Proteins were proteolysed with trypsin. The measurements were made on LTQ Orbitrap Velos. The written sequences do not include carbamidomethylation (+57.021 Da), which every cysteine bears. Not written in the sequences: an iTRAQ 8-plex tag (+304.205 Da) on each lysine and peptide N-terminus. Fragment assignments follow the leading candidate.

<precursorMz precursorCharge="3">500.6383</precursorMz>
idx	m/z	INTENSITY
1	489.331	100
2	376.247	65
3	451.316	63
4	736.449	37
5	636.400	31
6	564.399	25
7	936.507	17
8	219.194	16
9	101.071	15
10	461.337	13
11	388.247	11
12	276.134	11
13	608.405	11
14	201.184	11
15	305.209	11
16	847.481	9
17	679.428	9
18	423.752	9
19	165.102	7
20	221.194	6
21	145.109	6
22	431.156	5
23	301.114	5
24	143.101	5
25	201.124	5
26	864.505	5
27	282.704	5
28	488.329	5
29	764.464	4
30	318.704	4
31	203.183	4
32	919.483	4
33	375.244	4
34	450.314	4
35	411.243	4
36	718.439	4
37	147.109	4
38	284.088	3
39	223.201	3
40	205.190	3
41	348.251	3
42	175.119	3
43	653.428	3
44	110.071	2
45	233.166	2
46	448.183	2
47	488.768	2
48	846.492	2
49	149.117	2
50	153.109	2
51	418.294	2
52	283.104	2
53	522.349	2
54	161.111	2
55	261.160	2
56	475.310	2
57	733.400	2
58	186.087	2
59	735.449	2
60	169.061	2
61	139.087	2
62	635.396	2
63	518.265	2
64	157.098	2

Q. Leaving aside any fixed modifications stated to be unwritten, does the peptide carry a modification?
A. Nope.

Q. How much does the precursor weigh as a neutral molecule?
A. The expression (m/z − 1.00728) × 3 evaluates to 1498.893 Da.

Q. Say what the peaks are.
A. 451.316 -> y1 +K, 564.399 -> y2 +L, 282.704 -> y2++, 679.428 -> y3 +D, 736.449 -> y4 +G, 864.505 -> y5 +Q, 376.247 -> b1 +A, 489.331 -> b2 +L, 636.400 -> b3 +F, 764.464 -> b4 +Q, 936.507 -> b6 +GD, 718.439 -> y4-H2O, 846.492 -> y5-H2O, 847.481 -> y5-NH3, 423.752 -> y5-H2O++, 919.483 -> b6-NH3, 348.251 -> a1, 461.337 -> a2, 608.405 -> a3, 186.087 -> int(QG), 233.166 -> int(LF-CO), 261.160 -> int(LF), 276.134 -> int(FQ), 301.114 -> int(QGD), 448.183 -> int(FQGD), 101.071 -> Imm-Q, 305.209 -> cleaved tag

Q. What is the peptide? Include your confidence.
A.
1. ALFQGDLK, very high, 99%

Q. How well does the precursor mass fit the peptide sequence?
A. By calculation the m/z is 500.6396, which means an error of -2.5 ppm.

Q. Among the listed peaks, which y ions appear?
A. y1, y2, y3, y4 and y5.